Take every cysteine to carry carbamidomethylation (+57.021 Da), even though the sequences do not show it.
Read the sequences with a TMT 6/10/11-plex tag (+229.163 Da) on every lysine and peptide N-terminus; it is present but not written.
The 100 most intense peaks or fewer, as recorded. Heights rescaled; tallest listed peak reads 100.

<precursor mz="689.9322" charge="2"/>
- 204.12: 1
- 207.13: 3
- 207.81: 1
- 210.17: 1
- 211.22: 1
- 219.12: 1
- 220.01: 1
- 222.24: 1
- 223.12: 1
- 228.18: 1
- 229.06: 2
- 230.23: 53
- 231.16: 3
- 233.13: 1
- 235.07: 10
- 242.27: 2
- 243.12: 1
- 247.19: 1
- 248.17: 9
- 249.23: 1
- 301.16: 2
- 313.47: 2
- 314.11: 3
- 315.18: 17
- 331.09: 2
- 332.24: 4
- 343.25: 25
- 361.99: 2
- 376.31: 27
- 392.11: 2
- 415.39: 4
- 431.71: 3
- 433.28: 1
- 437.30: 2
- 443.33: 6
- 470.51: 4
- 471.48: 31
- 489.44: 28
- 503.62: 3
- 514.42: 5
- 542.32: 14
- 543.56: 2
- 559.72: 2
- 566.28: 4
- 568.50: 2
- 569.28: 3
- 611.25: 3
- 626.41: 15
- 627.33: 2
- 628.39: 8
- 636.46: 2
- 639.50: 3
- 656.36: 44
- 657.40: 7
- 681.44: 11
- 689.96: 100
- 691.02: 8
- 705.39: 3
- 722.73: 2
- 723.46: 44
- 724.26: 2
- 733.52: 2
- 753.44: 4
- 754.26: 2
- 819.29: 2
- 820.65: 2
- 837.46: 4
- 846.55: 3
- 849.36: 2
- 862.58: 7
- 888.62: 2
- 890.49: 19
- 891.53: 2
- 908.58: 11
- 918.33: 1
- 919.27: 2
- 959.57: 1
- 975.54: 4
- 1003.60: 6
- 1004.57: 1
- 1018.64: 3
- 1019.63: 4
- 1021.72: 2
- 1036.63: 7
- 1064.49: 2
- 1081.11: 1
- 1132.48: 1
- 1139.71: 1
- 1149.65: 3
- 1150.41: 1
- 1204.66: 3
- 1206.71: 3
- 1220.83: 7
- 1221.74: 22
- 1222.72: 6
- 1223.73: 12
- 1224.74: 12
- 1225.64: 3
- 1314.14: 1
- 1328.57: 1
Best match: LQANPHLK
Est. probability: 99%
Precursor error: +0.0 ppm | Intensity explained: 49% | Bond coverage: 7 of 7 | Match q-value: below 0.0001 | Protein: Aminoacylase-1 (Acy1, Q99JW2) | Protein positions: 237-244 | Organism: Mus musculus | Order not fixed by the main ion series: none
Explained peaks: 315.18 a1, 343.25 b1, 376.31 y1, 443.33 a2, 471.48 b2 or y2-H2O, 489.44 y2, 514.42 a3, 542.32 b3, 626.41 y3, 627.33 y3 iso1, 628.39 a4, 656.36 b4, 657.40 b4 iso1, 723.46 y4, 724.26 y4 iso1, 753.44 b5, 754.26 b5 iso1, 837.46 y5, 862.58 a6, 890.49 b6, 908.58 y6, 975.54 a7, 1003.60 b7, 1004.57 b7 iso1, 1018.64 y7-H2O, 1019.63 y7-NH3, 1036.63 y7

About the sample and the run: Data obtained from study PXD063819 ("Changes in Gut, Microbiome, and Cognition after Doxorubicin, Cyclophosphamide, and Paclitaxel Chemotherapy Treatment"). This sample is of Mus musculus origin. Mice were treated with chemotherapy (doxorubicin, cyclophosphamide and paclitaxel) to relate intestinal inflammation, gut microbiome changes and cognitive changes. Proteins were quantified in one TMT multiplex combining treated and control samples, split into basic-pH super-fractions. Protease used: trypsin. Instrument: Orbitrap Eclipse. Fragment tolerance: 0.5 m/z.